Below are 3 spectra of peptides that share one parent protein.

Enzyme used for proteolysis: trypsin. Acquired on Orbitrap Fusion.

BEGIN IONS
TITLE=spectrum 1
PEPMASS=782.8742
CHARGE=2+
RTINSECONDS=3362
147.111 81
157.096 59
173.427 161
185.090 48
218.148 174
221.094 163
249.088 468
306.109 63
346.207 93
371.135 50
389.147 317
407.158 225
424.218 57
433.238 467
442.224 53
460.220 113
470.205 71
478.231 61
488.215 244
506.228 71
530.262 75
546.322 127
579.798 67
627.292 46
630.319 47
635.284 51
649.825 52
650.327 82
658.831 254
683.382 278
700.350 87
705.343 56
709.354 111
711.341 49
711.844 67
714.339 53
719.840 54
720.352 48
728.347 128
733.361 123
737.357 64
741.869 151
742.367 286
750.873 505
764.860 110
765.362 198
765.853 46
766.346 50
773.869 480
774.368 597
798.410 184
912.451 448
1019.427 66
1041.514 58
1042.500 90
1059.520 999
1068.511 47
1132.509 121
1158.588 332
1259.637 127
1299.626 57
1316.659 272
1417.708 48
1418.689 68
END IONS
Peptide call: M[+15.9949]TGTVFNDHISQAK (confidence 0.99)
Identified fragments: 147.111 y1 | 185.090 b2-64 | 218.148 y2 | 221.094 a2 | 249.088 b2 | 306.109 b3 | 346.207 y3 | 389.147 b4-18 | 407.158 b4 | 433.238 y4 | 478.231 a5 | 488.215 b5-18 | 506.228 b5 | 530.262 y9^2 | 546.322 y5 | 579.798 y10^2 | 630.319 y11^2 | 635.284 b6-18 | 649.825 y12-18^2 | 650.327 y12-17^2 | 658.831 y12^2 | 683.382 y6 | 700.350 y13-18^2 | 709.354 y13^2 | 750.873 precursor-64^2 | 773.869 precursor-18^2 | 774.368 precursor-17^2 | 798.410 y7 | 912.451 y8 | 1019.427 b9 | 1041.514 y9-18 | 1042.500 y9-17 | 1059.520 y9 | 1068.511 b10-64 | 1132.509 b10 | 1158.588 y10 | 1259.637 y11 | 1299.626 y12-17 | 1316.659 y12 | 1417.708 y13

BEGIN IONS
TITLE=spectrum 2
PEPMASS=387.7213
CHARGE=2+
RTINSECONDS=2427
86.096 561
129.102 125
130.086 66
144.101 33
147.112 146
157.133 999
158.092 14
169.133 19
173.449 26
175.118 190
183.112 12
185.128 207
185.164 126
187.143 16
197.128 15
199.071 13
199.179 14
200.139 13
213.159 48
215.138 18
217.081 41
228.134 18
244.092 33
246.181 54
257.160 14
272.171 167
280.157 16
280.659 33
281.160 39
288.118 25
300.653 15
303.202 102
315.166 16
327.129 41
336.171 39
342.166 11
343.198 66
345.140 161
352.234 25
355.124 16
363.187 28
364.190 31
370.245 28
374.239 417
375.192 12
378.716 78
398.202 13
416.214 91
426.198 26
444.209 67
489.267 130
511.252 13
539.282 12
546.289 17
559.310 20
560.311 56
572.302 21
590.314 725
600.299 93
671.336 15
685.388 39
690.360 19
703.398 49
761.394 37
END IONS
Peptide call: ALTDAGVK (confidence 0.99)
Identified fragments: 86.096 imm L/I | 129.102 y1-18 | 130.086 y1-17 | 147.112 y1 | 157.133 a2 | 185.128 b2 | 187.143 internal LT-28 | 197.128 internal LT-18 | 199.071 internal TD-18 | 215.138 internal LT | 217.081 internal TD | 228.134 internal AGV | 244.092 internal DAG | 246.181 y2 | 288.118 internal TDA | 303.202 y3 | 343.198 y7-18^2 | 345.140 internal TDAG | 374.239 y4 | 378.716 precursor-18^2 | 489.267 y5 | 511.252 b6-18 | 572.302 y6-18 | 590.314 y6 | 685.388 y7-18 | 703.398 y7

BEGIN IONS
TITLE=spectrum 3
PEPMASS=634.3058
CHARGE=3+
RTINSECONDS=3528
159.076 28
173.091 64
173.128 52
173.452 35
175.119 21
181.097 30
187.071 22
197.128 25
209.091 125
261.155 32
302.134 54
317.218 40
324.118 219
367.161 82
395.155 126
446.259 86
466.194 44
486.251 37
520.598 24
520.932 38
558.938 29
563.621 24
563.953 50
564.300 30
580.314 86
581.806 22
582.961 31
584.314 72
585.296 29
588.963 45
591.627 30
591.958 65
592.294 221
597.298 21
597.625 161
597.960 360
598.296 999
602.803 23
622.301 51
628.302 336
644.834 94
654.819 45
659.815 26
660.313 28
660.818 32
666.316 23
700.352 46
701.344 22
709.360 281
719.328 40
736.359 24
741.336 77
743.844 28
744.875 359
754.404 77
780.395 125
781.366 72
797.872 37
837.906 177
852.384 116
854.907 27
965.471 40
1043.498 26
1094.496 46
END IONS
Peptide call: EPDAAEEQRWKDEGIK (confidence 0.99)
Identified fragments: 209.091 b2-18 | 317.218 y3 | 324.118 b3-18 | 395.155 b4-18 | 446.259 y4 | 466.194 b5-18 | 520.598 y13^3 | 520.932 y13^3+i | 558.938 y14^3 | 580.314 y9^2 | 628.302 precursor-18^3 | 644.834 y10^2 | 700.352 y11-18^2 | 709.360 y11^2 | 719.328 b12-18^2 | 736.359 y12-17^2 | 744.875 y12^2 | 780.395 y13^2 | 837.906 y14^2

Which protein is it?
D-galactose/methyl-galactoside binding periplasmic protein MglB (CLOSTASPAR_03035, C0D198, [Clostridium] asparagiforme).

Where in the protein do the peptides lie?
EPDAAEEQRWKDEGIK (202-217), ALTDAGVK (275-282), MTGTVFNDHISQAK (362-375).

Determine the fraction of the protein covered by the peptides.
Covered: 38 of 414 residues = 9%.